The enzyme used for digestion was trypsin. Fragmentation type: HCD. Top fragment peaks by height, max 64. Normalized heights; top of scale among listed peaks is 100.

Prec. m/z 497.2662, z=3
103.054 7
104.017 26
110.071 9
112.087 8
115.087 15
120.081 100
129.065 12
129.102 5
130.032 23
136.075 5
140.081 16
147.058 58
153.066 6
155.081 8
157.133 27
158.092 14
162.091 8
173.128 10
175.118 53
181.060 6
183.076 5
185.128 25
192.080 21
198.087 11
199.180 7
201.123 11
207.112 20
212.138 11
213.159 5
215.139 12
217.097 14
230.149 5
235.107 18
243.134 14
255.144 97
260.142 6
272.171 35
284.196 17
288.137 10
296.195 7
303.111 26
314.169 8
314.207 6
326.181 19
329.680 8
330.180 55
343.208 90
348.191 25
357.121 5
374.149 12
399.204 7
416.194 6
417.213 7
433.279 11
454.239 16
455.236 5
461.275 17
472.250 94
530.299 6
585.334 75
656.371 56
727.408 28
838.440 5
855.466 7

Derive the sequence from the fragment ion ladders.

With m/z 497.2662 and charge 3+, the precursor has a neutral mass of 1488.777 Da.

The y ions, taken from the C-terminus, build up from water plus a proton (19.018):
y1 175.118: +156.100 = R
y2 272.171: +97.053 = P
y3 343.208: +71.037 = A
y4 472.250: +129.042 = E
y5 585.334: +113.084 = L/I
y6 656.371: +71.037 = A
y7 727.408: +71.037 = A
y8 855.466: +128.058 = Q
Last y ion to whole peptide (MH+): 634.32 = unidentified residues

b series, read from the N-terminus, starting from a proton (1.007):
b2 235.107: +234.100 = tentatively A + Y, or F + S, or H + P, order unknown
b3 348.191: +113.084 = L/I
b4 461.275: +113.084 = L/I

The complement of y 855.466 lies 174.05 from b 461.275: a mass that would fit S + S

These steps get as far as <234.100>LL<174.05>QAALEAPR, leaving the gaps open. Mass does not tell L from I, so L stands for either.

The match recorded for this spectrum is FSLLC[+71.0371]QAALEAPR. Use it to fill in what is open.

FS accounts for the 234.100 gap (calc. 234.100).
C[+71.0371] accounts for the 174.05 gap (calc. 174.046).
Calculated mass 1488.776 Da; observed 1488.777 Da.

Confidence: 90%
Interpreted peaks:
m/z 112.087: imm R-17
m/z 120.081: imm F
m/z 157.133: int AL-28
m/z 158.092: y1-17
m/z 173.128: int SL-28
m/z 175.118: y1
m/z 185.128: int AL
m/z 201.123: int SL
m/z 207.112: a2
m/z 215.139: int LE-28
m/z 217.097: b2-18
m/z 235.107: b2
m/z 243.134: int LE
m/z 255.144: y2-17
m/z 260.142: int LC[+71.0371]-28
m/z 272.171: y2
m/z 288.137: int LC[+71.0371]
m/z 296.195: int SLL-18
m/z 303.111: int C[+71.0371]Q
m/z 314.169: int ALE
m/z 314.207: int SLL
m/z 326.181: y3-17
m/z 330.180: b3-18
m/z 343.208: y3
m/z 348.191: b3
m/z 374.149: int C[+71.0371]QA
m/z 416.194: int LC[+71.0371]Q
m/z 433.279: a4
m/z 454.239: y4-18
m/z 461.275: b4
m/z 472.250: y4
m/z 585.334: y5
m/z 656.371: y6
m/z 727.408: y7
m/z 838.440: y8-17
m/z 855.466: y8